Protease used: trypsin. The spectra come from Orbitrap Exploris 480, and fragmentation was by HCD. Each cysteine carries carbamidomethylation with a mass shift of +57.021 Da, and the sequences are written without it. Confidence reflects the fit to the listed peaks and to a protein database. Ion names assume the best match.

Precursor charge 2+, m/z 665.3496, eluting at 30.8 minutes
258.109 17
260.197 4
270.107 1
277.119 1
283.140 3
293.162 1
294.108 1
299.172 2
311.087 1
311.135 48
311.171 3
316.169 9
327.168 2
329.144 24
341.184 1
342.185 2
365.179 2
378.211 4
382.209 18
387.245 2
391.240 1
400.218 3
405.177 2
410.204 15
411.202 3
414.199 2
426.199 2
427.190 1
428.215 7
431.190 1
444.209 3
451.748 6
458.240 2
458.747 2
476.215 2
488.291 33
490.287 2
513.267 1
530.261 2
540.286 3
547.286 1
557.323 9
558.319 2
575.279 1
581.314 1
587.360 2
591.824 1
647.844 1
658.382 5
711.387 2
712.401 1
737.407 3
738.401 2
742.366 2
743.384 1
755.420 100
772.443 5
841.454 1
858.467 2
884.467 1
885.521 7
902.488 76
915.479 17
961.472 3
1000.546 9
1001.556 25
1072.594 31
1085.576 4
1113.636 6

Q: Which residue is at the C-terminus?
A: Residue: arginine (R).

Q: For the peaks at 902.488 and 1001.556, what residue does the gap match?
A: The peaks are 99.068 apart, matching valine (V) with residue mass 99.068.

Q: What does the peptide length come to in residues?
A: The peptide has 11 residues.

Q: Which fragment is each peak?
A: y4 557.323, y6 755.420, y6++ 378.211, y7 902.488, y7++ 451.748, y8 1001.556, y9 1072.594, b2 258.109, b3 329.144, b4 428.215, b5 575.279, y6-H2O 737.407, y10-H2O++ 591.824, b3-H2O 311.135, b4-H2O 410.204, a4 400.218, a5 547.286, int QAV 299.172

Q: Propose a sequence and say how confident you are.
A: EQAVFPTPWVR
Confidence: 99%
Also possible: none close

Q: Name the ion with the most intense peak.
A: m/z 755.420 corresponds to y6, i.e. the last 6 residues (PTPWVR), charge 1+.

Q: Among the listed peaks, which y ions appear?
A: y4, y6, y7, y8 and y9.